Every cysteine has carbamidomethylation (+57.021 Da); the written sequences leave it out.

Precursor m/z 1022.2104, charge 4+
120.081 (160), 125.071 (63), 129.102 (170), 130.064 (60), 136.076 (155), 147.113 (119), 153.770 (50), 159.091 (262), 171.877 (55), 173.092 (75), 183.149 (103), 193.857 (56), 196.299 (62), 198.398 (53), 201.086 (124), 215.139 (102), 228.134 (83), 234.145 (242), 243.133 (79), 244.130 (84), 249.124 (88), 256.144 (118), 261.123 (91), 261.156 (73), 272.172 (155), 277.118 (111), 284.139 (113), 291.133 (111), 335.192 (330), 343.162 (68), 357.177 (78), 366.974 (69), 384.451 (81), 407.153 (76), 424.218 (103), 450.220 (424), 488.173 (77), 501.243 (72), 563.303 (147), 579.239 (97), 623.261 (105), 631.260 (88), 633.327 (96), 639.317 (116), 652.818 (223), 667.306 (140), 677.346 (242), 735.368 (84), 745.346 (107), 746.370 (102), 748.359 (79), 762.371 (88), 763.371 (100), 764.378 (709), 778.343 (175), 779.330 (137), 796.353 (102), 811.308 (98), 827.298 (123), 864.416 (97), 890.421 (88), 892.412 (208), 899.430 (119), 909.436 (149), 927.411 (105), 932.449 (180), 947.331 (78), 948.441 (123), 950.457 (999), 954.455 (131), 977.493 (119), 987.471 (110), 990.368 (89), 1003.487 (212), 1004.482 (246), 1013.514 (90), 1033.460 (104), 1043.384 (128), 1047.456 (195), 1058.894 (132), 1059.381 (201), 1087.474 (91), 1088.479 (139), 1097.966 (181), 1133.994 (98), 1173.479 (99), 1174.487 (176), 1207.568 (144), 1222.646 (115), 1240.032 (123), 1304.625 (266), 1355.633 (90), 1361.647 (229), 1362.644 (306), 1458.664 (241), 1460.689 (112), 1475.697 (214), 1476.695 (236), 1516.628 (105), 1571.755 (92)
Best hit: [Formyl]-HMNADTDYSIAEAAFNKGETAMTINGPWAWSNIDTSK
Certainty: very low
Other contenders: HMNADTDYSIAEAAFNK[Formyl]GETAMTINGPWAWSNIDTSK - very low
The site of the modification is ambiguous.
Precursor neutral mass: 4084.812 Da
What each peak is for the first candidate:
* 147.113 = y1
* 234.145 = y2
* 335.192 = y3
* 450.220 = y4
* 563.303 = y5
* 677.346 = y6
* 764.378 = y7
* 950.457 = y8
* 1207.568 = y10
* 1304.625 = y11
* 652.818 = y11^2
* 1361.647 = y12
* 1475.697 = y13
* 1047.456 = b19^2
* 1097.966 = b20^2
* 129.102 = y1-H2O
* 746.370 = y7-H2O
* 932.449 = y8-H2O
* 1003.487 = y9-H2O
* 1458.664 = y13-NH3
* 1571.755 = y14-NH3
* 173.092 = TA internal
* 201.086 = AE internal
* 215.139 = TI internal
* 228.134 = IN internal
* 256.144 = PW-CO internal
* 284.139 = PW internal
* 343.162 = NID internal
* 501.243 = WSNI internal
* 120.081 = Imm-F
* 136.076 = Imm-Y
* 159.091 = Imm-W
* 1004.482 = y9-H2O iso1
* 1362.644 = y12 iso1
* 1476.695 = y13 iso1

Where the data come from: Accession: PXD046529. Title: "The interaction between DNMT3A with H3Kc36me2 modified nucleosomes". Sample from Homo sapiens. Sample details: material: recombinant DNMT3A1 (1-427) in complex with H3Kc36me2 nucleosomes; treatment: EDC/sulfo-NHS cross-linking; extract: gel bands above DNMT3A1 1-427, tryptic digest. Protein cleavage by trypsin. Instrument = Orbitrap Fusion Lumos.